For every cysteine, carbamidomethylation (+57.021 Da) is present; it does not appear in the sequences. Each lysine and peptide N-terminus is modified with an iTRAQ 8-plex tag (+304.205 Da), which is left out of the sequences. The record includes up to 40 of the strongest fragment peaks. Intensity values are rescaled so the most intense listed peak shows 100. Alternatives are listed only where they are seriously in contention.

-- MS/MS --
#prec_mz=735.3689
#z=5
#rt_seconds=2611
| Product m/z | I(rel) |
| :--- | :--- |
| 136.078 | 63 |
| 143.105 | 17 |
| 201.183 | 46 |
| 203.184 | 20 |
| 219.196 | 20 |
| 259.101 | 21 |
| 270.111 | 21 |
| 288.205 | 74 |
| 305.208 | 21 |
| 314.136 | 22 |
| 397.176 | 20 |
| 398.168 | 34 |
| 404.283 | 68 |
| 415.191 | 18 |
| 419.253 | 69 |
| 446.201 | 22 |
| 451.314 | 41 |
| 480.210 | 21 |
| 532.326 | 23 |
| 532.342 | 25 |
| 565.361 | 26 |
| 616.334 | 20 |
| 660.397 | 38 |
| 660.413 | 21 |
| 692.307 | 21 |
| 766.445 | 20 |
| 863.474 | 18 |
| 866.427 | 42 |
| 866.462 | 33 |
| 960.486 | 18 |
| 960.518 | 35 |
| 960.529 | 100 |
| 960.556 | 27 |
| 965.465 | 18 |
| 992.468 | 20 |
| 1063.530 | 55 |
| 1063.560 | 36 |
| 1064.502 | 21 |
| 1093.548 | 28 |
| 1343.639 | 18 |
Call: VSQNGSNAPGDGFAFFIAPTDTTIPPNSGGK, probability 60%
Observed mass: 3671.808 Da
Annotated peaks: 259.101 internal NGS, 305.208 cleaved tag, 404.283 b1, 451.314 y1, 565.361 y3, 766.445 y5, 863.474 y6, 960.518 y16^2, 960.529 y7

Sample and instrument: The sample material stems from Arachis hypogaea. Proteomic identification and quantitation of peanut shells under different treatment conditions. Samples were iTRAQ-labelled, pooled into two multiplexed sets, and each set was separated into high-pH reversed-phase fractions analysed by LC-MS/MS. Sample conditions: run type: fraction series; material: shell; extract: high-pH reversed-phase peptide fraction; itraq channels: mixed treatment conditions. Peptides were generated by digestion with trypsin. The measurements were made on TripleTOF 5600.